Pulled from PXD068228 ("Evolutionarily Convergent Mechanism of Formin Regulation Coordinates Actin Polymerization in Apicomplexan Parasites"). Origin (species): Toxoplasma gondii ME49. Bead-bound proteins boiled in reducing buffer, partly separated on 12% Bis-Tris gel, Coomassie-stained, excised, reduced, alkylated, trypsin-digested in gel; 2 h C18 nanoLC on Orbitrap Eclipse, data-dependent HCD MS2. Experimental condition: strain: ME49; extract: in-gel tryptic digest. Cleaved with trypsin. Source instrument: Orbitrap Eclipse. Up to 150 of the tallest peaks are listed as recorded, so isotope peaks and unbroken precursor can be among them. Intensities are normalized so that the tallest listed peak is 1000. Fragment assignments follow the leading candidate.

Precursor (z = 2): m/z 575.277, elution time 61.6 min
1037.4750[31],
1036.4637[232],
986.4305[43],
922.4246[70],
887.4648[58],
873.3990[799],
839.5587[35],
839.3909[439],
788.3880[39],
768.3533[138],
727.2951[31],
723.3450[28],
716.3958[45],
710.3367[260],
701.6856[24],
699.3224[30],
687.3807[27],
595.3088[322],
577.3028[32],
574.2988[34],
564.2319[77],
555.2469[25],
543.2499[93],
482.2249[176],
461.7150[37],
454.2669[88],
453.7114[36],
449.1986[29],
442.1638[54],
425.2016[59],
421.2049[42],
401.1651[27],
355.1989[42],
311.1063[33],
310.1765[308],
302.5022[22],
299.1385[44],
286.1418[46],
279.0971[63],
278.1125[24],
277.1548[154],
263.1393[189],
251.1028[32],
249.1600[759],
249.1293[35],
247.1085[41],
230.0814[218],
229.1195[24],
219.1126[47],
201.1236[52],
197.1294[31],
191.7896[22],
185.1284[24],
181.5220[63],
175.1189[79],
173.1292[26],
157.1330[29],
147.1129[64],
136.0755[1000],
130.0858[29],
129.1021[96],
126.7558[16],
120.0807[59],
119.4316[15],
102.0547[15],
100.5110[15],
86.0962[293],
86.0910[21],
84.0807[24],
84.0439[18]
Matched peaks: 147.1129 y1 +K, 310.1765 y2 +Y, 425.2016 y3 +D, 482.2249 y4 +G, 595.3088 y5 +I, 710.3367 y6 +D, 873.3990 y7 +Y, 1036.4637 y8 +Y, 277.1548 b2 +LY, 555.2469 b4 +YD, 129.1021 y1-H2O, 130.0858 y1-NH3, 577.3028 y5-H2O, 249.1600 a2, 201.1236 internal DI-CO, 229.1195 internal DI, 251.1028 internal YD-CO, 279.0971 internal YD, 286.1418 internal DIG, 401.1651 internal DIGD, 442.1638 internal YYD, 84.0807 imm. K-NH3, 86.0962 imm. L/I, 136.0755 imm. Y, 1037.4750 y8 isotope
Top hit: LYYDIGDYK
Probability: 0.99
Modified residues: none; Formula: C55H76N10O17; Theoretical neutral mass: 1148.5390 Da; Explained intensity: 66%; Bonds covered: 8 of 8